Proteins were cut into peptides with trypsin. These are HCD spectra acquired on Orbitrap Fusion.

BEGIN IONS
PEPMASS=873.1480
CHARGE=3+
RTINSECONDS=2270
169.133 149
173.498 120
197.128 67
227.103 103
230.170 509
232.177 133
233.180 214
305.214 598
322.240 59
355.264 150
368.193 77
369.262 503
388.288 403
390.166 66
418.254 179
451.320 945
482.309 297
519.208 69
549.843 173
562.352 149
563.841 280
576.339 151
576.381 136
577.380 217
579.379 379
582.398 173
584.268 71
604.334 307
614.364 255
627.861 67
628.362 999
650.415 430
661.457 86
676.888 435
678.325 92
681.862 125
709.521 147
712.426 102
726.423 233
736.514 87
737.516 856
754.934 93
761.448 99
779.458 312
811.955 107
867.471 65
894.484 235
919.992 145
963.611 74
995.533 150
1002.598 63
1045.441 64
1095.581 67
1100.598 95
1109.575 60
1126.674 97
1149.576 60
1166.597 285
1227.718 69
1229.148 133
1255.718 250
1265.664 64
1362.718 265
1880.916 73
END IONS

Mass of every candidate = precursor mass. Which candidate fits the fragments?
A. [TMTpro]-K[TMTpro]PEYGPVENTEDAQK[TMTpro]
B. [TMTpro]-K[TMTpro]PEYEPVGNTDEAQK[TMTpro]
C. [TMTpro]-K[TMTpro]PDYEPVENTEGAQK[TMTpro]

Option B: [TMTpro]-K[TMTpro]PEYEPVGNTDEAQK[TMTpro].

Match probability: 99%
Peak identities: 169.13 is internal PV-CO, 197.13 is internal PV, 227.10 is internal PE, 305.21 is tag ion, 368.19 is internal PVGN, 369.26 is b1++, 390.17 is internal PEY, 451.32 is y1, 482.31 is b3++, 519.21 is internal PEYE, 562.35 is y2-NH3, 563.84 is b4++, 579.38 is y2, 584.27 is internal PVGNTD, 628.36 is b5++, 650.42 is y3, 676.89 is b6++, 681.86 is y10++, 709.52 is a1, 726.42 is b7++, 737.52 is b1, 754.93 is b8++, 761.45 is y4-H2O, 779.46 is y4, 811.96 is b9++, 867.47 is precursor-NH3+++, 894.48 is y5, 919.99 is b11++, 963.61 is b3, 995.53 is y6, 1109.58 is y7, 1126.67 is b4, 1149.58 is y8-NH3, 1166.60 is y8, 1227.72 is a5, 1255.72 is b5, 1265.66 is y9, 1362.72 is y10, 1880.92 is y14